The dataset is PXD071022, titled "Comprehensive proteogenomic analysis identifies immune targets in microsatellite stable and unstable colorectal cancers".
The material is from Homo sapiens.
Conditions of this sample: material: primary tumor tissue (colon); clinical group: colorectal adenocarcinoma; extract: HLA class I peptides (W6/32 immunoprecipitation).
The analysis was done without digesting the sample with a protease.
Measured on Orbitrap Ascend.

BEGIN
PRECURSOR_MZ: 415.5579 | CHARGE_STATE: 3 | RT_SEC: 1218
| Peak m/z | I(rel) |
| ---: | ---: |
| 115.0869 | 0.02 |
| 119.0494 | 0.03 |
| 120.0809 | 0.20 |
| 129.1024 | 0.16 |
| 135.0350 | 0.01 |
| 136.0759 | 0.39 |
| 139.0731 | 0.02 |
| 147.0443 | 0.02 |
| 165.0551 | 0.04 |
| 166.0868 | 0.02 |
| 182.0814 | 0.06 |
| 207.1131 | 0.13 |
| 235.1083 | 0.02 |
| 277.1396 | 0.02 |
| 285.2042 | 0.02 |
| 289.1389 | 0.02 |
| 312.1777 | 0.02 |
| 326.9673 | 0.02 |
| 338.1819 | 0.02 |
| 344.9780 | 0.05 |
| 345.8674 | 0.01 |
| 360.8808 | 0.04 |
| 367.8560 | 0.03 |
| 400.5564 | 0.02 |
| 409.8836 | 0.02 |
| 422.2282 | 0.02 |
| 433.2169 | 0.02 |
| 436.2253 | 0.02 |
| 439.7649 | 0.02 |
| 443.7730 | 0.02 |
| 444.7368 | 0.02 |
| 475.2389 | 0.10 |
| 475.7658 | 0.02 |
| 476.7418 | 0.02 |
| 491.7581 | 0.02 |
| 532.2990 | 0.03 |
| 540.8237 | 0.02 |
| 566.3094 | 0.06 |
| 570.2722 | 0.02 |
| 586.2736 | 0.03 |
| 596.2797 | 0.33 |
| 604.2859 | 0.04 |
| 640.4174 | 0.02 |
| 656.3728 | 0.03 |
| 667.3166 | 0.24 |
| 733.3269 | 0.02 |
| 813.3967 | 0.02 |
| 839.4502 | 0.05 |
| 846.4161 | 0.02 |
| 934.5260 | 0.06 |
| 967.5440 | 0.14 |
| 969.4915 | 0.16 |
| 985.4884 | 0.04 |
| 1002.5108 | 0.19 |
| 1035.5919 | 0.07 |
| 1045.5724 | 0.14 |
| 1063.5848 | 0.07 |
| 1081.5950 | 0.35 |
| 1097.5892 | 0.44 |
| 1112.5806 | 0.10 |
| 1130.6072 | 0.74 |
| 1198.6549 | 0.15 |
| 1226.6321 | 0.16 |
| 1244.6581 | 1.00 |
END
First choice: FKRKDRMTY
Reliability: firm, 99%
PTMs: none
Calculated monoisotopic mass: 1243.6496 Da
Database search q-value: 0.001
Source protein: Vascular endothelial zinc finger 1 (VEZF1, Q14119)
Location: 211-219
Taxon: Homo sapiens
Measured neutral mass: 1243.652 Da
Residues the ladder does not order: K4-D5, R6-T8
Matched peaks: Imm-F = 120.0809 | Imm-Y = 136.0759 | y1 = 182.0814 | prec-NH3³⁺ = 409.8836 | y7-NH3²⁺ = 476.7418 | b8²⁺ = 532.2990 | y4 = 570.2722 | y6 = 813.3967 | y7 = 969.4915 | a8 = 1035.5919 | b8-H2O = 1045.5724 | b8 = 1063.5848 | y8 = 1097.5892 | prec = 1244.6581
Likely also present: LKRLEEHRY [z=3] - y2 = 338.1819 | y3 = 475.2389 | y4 = 604.2859 | b5 = 640.4174 | y5 = 733.3269 | y6 = 846.4161 | y7 = 1002.5108 | y8 = 1130.6072